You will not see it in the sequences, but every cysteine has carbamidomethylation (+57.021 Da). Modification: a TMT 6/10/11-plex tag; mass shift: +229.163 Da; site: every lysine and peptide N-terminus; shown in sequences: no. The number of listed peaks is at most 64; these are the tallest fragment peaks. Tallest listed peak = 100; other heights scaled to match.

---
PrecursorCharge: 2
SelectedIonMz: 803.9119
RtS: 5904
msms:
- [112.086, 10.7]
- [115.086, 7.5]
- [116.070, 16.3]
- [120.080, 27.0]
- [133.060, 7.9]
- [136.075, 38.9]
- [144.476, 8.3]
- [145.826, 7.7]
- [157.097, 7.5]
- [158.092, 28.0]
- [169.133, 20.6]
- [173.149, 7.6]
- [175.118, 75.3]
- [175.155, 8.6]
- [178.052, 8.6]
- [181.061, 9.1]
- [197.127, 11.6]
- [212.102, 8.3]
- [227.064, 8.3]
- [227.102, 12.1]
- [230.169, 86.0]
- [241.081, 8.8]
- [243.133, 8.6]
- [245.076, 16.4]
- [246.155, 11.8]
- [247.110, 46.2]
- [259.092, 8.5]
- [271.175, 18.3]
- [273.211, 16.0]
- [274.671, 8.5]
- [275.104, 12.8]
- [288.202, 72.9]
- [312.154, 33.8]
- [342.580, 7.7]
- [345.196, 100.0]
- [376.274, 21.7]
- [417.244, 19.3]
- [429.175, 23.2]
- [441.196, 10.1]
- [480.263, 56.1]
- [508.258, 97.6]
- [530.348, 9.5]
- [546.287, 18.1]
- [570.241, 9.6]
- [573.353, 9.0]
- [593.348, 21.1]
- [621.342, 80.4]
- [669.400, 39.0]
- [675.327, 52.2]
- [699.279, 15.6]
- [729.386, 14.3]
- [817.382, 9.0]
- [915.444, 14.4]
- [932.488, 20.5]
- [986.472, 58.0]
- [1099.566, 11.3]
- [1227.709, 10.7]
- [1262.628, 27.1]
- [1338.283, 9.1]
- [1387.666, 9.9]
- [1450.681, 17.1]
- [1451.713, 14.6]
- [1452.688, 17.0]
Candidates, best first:
#1 DYIPVDQ(+0.98)EELR [99%]
Modified residues: deamidation on Q7; Elemental formula: C68[13C]4H112N15[15N]O25; Calculated monoisotopic mass: 1605.8089 Da; Mass error: +0.2 ppm; Bonds covered: 8 of 10; Residues whose order the peaks leave open: P4-D6
Matched peaks: 175.118 is y1; 288.202 is y2; 417.244 is y3; 546.287 is y4; 675.327 is y5; 986.472 is y8; 1099.566 is y9; 1262.628 is y10; 345.196 is b1; 508.258 is b2; 621.342 is b3; 932.488 is b6; 158.092 is y1-NH3; 271.175 is y2-NH3; 480.263 is a2; 593.348 is a3; 169.133 is PV-CO internal; 197.127 is PV internal; 241.081 is Q(+0.98)E-H2O internal; 243.133 is EL internal; 245.076 is DQ(+0.98) internal; 259.092 is Q(+0.98)E internal; 312.154 is PVD internal; 441.196 is PVDQ(+0.98) internal; 570.241 is PVDQ(+0.98)E internal; 699.279 is PVDQ(+0.98)EE internal; 112.086 is imm R-NH3; 136.075 is imm Y; 230.169 is tag ion

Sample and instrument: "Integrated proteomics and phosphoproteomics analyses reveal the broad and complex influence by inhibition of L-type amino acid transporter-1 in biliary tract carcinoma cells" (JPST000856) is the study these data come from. Origin (species): Homo sapiens. Sample details: strain: KKU-055; material: biliary tract cancer cells; extract: whole proteome. Digestion: trypsin. The measurements were made on Q Exactive.